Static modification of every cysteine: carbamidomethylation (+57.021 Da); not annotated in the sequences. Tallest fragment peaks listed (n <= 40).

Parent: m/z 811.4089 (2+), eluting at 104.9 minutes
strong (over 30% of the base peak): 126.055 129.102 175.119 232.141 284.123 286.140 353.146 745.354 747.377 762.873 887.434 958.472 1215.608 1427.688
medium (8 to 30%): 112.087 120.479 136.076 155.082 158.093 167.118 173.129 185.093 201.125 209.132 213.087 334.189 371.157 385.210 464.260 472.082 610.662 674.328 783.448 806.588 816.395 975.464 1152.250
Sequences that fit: {"PPPDASVAAAAAGGGAEGR": "99%"}
PTMs: none; Explained intensity: 55%; Backbone bonds with an ion: 10 of 18; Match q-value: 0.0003; Precursor neutral mass: 1620.803 Da
Fragment matches: 175.119 is y(1) | 232.141 is y(2) | 674.328 is y(8) | 745.354 is y(9) | 816.395 is y(10) | 887.434 is y(11) | 958.472 is y(12) | 1215.608 is y(15) | 1427.688 is y(17) | 762.873 is y(18)^2 | 158.093 is y(1)-NH3 | 167.118 is a(2) | 185.093 is int(PD-CO) | 213.087 is int(PD) | 284.123 is int(PDA) | 371.157 is int(PDAS) | 112.087 is R-NH3 immonium

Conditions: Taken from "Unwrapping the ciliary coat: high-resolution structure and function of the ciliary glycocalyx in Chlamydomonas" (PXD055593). The sample comes from Chlamydomonas reinhardtii. Sample conditions: strain: M32; genotype: wild type; material: isolated cilia. The sample was digested using trypsin. Measured on Q Exactive HF (HCD).